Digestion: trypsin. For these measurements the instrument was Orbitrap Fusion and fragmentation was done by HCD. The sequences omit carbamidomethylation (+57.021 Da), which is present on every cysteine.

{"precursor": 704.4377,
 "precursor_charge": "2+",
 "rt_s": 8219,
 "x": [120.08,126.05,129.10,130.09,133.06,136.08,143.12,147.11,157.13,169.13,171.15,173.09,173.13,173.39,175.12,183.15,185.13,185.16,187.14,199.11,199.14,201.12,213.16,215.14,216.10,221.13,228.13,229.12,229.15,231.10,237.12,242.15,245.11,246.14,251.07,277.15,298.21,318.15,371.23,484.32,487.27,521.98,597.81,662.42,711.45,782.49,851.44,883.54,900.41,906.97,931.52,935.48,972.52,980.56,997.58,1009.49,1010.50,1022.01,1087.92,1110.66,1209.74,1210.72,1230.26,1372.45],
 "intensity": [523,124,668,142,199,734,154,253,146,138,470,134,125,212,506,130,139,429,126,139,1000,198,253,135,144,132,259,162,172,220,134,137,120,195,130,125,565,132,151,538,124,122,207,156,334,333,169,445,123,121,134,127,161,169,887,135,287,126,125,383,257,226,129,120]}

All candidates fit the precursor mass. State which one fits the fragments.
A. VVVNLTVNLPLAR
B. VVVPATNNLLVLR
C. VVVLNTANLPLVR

(C)
Totals of matched b and y ions: 7 for A, 5 for B and 10 for C.

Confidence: 0.99
Assigned peaks:
* 199.14 = b(2)
* 997.58 = y(9)
* 298.21 = b(3)
* 484.32 = y(4)
* 175.12 = y(1)
* 171.15 = a(2)
* 883.54 = y(8)
* 1110.66 = y(10)
* 711.45 = y(6)
* 782.49 = y(7)
* 1209.74 = y(11)